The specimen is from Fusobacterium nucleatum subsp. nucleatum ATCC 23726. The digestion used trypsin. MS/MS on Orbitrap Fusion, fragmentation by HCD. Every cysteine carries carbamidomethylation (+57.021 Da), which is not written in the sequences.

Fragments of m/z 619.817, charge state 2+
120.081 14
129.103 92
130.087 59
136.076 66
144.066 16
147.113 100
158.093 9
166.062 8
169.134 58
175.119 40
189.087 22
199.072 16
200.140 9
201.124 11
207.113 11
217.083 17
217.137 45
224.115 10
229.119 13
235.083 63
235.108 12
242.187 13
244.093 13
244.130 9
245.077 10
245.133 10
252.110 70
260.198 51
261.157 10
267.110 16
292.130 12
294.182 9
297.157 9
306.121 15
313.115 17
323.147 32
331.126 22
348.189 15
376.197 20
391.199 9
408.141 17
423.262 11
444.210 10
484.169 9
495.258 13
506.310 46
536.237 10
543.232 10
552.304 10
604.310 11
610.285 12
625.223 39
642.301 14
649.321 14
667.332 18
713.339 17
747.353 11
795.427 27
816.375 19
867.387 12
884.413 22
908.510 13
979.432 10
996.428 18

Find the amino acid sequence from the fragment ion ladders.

Precursor m/z 619.817, charge 2+, neutral mass 1237.619 Da.

y ions, from the C-terminus, starting at water plus a proton (19.018):
y1 147.113: +128.095 = K
y2 260.198: +113.085 = L/I
y3 423.262: +163.064 = Y
y4 552.304: +129.042 = E
y5 667.332: +115.028 = D
y6 795.427: +128.095 = K
y7 908.510: +113.083 = L/I
Delta (MH+ - last y): 330.12 = a gap that this step does not resolve

b-ion series, N-terminus onward, starting at 1.007 (a proton):
b2 217.083: +216.076 = a gap (could be D + T, or E + S, in either order)
b3 331.126: +114.043 = N
b4 444.210: +113.084 = L/I
b ion 816.375: +372.165 = possibly W + W
b ion 979.432: +163.057 = Y
The last b ion falls 241.18 short of MH+ minus water, which corresponds to a gap (could be K + L/I, in either order)

Reading, N- to C-terminus: <216.076>NLKDEYLK (unresolved stretches are given as masses). L stands for leucine or isoleucine, which have the same mass.

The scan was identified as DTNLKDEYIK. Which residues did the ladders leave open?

DT accounts for the 216.076 gap (calc. 216.075).
Peptide mass: 1237.619 Da (calculated).

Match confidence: near certain
Assignments:
129.103,y1-18
130.087,y1-17
136.076,immonium Y
147.113,y1
189.087,a2
199.072,b2-18
217.083,b2
242.187,y2-18
260.198,y2
313.115,b3-18
331.126,b3
408.141,internal DEY
423.262,y3
444.210,b4
536.237,internal KDEY
552.304,y4
649.321,y5-18
667.332,y5
795.427,y6
816.375,b7
908.510,y7
979.432,b8
Another precursor seems to contribute: NHAYGVAYVHENEDIK, charge 3, m/z 620.30; its peaks: b2 252.110, b3 323.147, b5 543.232, b6 642.301, b7 713.339, y6 747.353, y7 884.413